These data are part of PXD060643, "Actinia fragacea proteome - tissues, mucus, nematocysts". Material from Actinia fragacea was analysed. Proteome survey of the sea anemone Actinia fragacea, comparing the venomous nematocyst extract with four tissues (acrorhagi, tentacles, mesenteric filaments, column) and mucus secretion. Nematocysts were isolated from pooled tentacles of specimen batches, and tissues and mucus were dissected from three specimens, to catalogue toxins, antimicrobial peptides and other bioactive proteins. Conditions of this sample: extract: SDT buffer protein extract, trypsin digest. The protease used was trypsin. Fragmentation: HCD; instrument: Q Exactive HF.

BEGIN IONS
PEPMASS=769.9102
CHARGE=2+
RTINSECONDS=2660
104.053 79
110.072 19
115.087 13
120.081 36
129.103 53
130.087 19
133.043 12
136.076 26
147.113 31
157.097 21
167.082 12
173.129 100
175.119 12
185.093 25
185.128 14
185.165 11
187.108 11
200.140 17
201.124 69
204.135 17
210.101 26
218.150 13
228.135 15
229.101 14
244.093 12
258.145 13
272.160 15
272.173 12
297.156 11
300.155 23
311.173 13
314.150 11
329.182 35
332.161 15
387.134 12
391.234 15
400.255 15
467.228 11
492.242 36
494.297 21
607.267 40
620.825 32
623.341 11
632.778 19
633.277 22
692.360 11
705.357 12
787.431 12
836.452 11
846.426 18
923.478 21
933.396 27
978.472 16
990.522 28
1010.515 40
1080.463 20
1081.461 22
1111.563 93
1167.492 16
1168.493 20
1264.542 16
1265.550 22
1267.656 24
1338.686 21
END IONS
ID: SIAGVTSSNVEYLAK
Chance of being right: 0.99
Molecular formula: C67H111N17O24
Mass error: +4.6 ppm
Matched intensity: 44%
Backbone bonds with an ion: 11 of 14
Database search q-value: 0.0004
Precursor neutral mass: 1537.806 Da
Fragment annotation: 129.103 y1-H2O; 130.087 y1-NH3; 136.076 Y immonium; 147.113 y1; 173.129 a2; 200.140 y2-H2O; 201.124 b2; 218.150 y2; 228.135 int AGV; 258.145 int GVT; 272.160 b3; 311.173 b4-H2O; 329.182 b4; 494.297 y4; 623.341 y5; 836.452 y7; 923.478 y8; 1010.515 y9; 1111.563 y10; 1267.656 y12; 1338.686 y13